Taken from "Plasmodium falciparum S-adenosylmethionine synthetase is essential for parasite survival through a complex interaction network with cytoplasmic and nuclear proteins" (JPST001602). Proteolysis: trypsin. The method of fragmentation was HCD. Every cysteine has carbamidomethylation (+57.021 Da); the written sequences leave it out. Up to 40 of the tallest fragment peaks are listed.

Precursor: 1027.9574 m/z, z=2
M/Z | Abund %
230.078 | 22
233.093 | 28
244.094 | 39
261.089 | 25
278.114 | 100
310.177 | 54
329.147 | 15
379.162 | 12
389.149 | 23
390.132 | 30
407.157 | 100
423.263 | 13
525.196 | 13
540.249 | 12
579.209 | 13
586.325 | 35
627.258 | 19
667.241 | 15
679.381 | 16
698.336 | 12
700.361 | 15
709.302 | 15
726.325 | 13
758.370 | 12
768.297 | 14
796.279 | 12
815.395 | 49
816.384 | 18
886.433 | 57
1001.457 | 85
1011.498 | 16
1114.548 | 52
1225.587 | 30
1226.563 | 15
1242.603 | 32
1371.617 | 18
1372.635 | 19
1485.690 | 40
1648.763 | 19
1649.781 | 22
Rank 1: YNEYNEQLDAGGDYIYK - firm, 99%
Mods: none
Elemental formula: C92H127N21O33
Matched intensity: 76%
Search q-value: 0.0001
Neutral mass: 2053.900 Da
Peak identities:
b2 278.114
b3 407.157
y9 1001.457
y8 886.433
y2 310.177
y10 1114.548
y7 815.395
y13 1485.690
internal NE 244.094
y4 586.325
y11 1242.603
b3-NH3 390.132
y11-NH3 1225.587
b2-NH3 261.089
b3-H2O 389.149
y14 iso1 1649.781
internal GGD 230.078
y14 1648.763
b5-NH3 667.241
y3 423.263
y6 758.370
a3 379.162
b6-NH3 796.279